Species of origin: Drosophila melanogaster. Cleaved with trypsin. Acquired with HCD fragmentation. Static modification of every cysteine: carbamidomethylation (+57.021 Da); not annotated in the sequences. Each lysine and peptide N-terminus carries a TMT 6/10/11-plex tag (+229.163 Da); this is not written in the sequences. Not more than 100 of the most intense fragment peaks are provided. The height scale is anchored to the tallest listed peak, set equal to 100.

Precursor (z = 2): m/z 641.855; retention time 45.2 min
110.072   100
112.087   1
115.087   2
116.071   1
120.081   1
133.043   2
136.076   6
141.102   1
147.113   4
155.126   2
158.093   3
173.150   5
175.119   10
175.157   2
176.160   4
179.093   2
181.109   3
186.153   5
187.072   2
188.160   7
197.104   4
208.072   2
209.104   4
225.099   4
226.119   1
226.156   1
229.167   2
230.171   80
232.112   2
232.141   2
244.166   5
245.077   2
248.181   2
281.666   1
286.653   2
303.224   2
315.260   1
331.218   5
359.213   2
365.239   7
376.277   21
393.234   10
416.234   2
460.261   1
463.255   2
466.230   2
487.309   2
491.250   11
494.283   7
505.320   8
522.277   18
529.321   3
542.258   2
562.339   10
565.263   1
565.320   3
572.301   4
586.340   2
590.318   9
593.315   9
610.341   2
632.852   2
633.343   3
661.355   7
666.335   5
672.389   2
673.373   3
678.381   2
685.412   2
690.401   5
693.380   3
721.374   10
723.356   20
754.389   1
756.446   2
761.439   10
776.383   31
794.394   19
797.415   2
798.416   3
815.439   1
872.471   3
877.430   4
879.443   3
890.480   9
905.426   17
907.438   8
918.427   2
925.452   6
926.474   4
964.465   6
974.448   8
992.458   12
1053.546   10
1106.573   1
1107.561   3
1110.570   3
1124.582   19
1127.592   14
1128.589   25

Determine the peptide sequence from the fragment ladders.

With a charge of 2+, the precursor at m/z 641.855 amounts to 1281.695 Da as a neutral molecule.

y-ion ladder, read starting at the C-terminus, from H2O plus a proton (19.018):
y1 376.277: +357.259 = K(+229.16)
y2 505.320: +129.043 = E
y3 562.339: +57.019 = G
y4 690.401: +128.062 = Q
y5 761.439: +71.038 = A
y6 890.480: +129.041 = E
MH+ exceeds the last y ion by 392.22, corresponding to Y with the terminal +229.16

For the b series, read from the N-terminus and start from a proton (1.007):
b1 393.234: +392.227 = Y with the terminal +229.16
b2 522.277: +129.043 = E
b3 593.315: +71.038 = A
b4 721.374: +128.059 = Q
b ion 907.438: +186.064 = a gap that fits W, or A + D, or E + G (order open)
The whole peptide (MH+ - H2O) lies 357.25 above the last b ion, matching K(+229.16)

For the matched peptide, YEAQGEK, the calculated mass is 1281.697 Da.

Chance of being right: 99%
Peak assignments: intact tag 230.171, y1 376.277, b2 522.277, y3 562.339, b1 393.234, b4 721.374, y5 761.439, b3 593.315, y6 890.480, b6 907.438, y2 505.320, a1 365.239, a2 494.283, immonium Y 136.076, y4 690.401, a4 693.380, y4-NH3 673.373, y6-H2O 872.471, a6 879.443, a3 565.320, precursor-NH3(2+) 633.343, y2-H2O 487.309, precursor-H2O(2+) 632.852, y4-H2O 672.389